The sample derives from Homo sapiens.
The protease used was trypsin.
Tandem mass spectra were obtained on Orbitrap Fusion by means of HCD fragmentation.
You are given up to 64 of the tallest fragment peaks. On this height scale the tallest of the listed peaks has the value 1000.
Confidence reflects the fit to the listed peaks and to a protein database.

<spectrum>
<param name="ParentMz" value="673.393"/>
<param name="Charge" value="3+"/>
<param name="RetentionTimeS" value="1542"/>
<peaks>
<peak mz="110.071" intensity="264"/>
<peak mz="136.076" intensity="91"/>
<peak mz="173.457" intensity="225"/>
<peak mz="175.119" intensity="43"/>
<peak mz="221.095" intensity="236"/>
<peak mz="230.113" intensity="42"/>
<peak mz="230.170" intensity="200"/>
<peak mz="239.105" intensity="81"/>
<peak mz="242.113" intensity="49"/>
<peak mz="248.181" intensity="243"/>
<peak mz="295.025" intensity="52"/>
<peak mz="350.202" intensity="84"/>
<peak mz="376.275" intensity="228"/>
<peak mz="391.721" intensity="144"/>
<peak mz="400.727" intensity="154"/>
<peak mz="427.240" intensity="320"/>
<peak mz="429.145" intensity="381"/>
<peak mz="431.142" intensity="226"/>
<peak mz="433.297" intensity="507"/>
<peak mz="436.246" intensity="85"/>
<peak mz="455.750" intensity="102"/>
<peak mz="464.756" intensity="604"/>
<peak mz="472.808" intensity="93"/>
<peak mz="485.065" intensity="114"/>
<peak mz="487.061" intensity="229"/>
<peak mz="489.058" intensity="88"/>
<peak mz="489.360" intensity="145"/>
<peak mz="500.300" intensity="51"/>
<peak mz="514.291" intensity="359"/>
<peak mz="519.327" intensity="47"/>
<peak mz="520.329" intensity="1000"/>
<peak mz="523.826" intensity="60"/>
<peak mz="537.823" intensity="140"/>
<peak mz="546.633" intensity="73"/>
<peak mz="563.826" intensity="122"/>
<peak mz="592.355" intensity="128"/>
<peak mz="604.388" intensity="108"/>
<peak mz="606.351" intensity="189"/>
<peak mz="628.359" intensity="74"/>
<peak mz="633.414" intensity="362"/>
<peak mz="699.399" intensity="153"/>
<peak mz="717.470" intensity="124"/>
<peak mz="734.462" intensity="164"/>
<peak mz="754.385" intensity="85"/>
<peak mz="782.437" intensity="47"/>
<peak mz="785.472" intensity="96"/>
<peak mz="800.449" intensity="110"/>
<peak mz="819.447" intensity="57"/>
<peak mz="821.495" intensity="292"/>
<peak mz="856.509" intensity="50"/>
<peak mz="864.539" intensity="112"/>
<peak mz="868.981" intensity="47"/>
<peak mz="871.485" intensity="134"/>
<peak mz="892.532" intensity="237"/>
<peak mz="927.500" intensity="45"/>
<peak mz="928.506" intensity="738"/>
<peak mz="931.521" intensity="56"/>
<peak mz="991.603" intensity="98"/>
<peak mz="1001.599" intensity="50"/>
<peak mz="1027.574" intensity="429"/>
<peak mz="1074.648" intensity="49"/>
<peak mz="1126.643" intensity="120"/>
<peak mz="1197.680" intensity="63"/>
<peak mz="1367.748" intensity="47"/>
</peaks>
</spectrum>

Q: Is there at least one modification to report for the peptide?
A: Modified: yes (a TMT 6/10/11-plex tag on the N-terminus and a TMT 6/10/11-plex tag on K17).

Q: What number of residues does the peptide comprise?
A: Its length is 17 residues.

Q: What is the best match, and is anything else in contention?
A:
1. (+229.16)-GVNQATAGVVASTISGK(+229.16) (prob. 99%)

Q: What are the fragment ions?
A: [(230.113, "int. TAG"), (230.170, "intact tag"), (376.275, "y1"), (433.297, "y2"), (500.300, "b3"), (520.329, "y3"), (628.359, "b4"), (633.414, "y4"), (699.399, "b5"), (734.462, "y5"), (782.437, "b6-H2O"), (800.449, "b6"), (821.495, "y6"), (871.485, "b7"), (892.532, "y7"), (928.506, "b8"), (991.603, "y8"), (1027.574, "b9"), (1126.643, "b10"), (1197.680, "b11"), (1367.748, "b13-H2O")]